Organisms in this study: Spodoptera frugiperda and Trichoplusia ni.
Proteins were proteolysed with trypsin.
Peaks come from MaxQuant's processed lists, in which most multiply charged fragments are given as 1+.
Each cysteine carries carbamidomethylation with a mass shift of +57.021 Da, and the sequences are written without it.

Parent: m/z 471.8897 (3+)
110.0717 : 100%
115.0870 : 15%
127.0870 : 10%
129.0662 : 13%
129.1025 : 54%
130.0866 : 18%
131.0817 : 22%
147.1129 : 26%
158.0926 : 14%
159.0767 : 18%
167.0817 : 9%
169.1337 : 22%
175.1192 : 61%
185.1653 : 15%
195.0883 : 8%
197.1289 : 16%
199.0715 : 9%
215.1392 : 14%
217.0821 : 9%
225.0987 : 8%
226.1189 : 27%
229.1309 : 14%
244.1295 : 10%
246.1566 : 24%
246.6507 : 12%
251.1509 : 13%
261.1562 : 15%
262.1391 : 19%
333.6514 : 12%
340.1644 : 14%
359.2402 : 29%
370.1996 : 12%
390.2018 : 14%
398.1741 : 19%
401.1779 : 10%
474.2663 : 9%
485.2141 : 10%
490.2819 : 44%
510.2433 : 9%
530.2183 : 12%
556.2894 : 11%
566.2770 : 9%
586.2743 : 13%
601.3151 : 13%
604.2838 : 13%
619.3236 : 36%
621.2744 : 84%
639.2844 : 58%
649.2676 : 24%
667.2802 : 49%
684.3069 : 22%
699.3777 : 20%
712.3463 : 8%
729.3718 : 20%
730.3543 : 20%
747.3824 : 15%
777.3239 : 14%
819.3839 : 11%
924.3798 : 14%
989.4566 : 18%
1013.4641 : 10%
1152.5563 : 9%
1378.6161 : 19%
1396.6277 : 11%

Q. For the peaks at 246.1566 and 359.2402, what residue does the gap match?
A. The residue mass of leucine or isoleucine (L/I) is 113.0841, which matches the gap of 113.0836.

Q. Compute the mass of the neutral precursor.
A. The neutral mass is 1412.647 Da, from (m/z − 1.00728) × 3.

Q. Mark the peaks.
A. y1 at 175.1192 | y2 at 246.1566 | y3 at 359.2402 | y4 at 490.2819 | y5 at 619.3236 | y6 at 747.3824 | b3 at 401.1779 | b4 at 530.2183 | b5 at 667.2802 | b6 2+ at 398.1741 | b7 at 924.3798 | y1-NH3 at 158.0926 | y2-NH3 at 229.1309 | y5-H2O at 601.3151 | y6-H2O at 729.3718 | y6-NH3 at 730.3543 | y9-NH3 at 1152.5563 | b5-H2O at 649.2676 | b6-H2O at 777.3239 | a2 at 217.0821 | a5 at 639.2844 | imm. H at 110.0717

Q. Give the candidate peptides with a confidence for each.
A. EDREHQEMLAR, high

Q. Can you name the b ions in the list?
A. b3, b4, b5, b6 and b7.

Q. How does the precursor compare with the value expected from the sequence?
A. A theoretical m/z of 471.8895 puts the error at +0.4 ppm.

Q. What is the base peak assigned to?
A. Ion: imm. H. m/z: 110.0717. Corresponds to the immonium ion of histidine.